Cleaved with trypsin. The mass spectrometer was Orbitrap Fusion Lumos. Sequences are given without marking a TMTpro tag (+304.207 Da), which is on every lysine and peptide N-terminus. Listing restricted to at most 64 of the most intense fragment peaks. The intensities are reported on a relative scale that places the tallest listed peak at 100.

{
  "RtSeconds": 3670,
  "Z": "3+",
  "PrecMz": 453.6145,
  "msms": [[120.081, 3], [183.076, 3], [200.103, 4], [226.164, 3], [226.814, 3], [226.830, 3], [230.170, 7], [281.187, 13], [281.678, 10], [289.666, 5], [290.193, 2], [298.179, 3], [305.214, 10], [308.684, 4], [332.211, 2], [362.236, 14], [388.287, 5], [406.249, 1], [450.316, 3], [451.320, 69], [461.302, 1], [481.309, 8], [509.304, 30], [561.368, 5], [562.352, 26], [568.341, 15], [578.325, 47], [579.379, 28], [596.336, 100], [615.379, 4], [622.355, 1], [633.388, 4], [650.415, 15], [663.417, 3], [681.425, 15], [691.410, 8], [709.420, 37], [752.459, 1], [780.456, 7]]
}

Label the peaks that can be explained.
596.336 (b3), 451.320 (y1), 578.325 (b3-H2O), 709.420 (b4), 509.304 (b2), 579.379 (y2), 562.352 (y2-NH3), 568.341 (a3), 650.415 (y3), 681.425 (a4), 362.236 (b1), 281.678 (y2-NH3++), 305.214 (tag ion), 691.410 (b4-H2O), 481.309 (a2), 780.456 (b5), 561.368 (y2-H2O), 633.388 (y3-NH3), 200.103 (internal AQ), 120.081 (imm(F)), 226.164 (y1++), 290.193 (y2++), 752.459 (a5)

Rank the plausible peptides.
GFSLAQK
Probability correct: 98%

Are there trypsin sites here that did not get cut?
Zero missed sites.

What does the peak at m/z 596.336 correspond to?
The m/z 596.336 peak is b3, meaning the first 3 residues (GFS), charge 1+.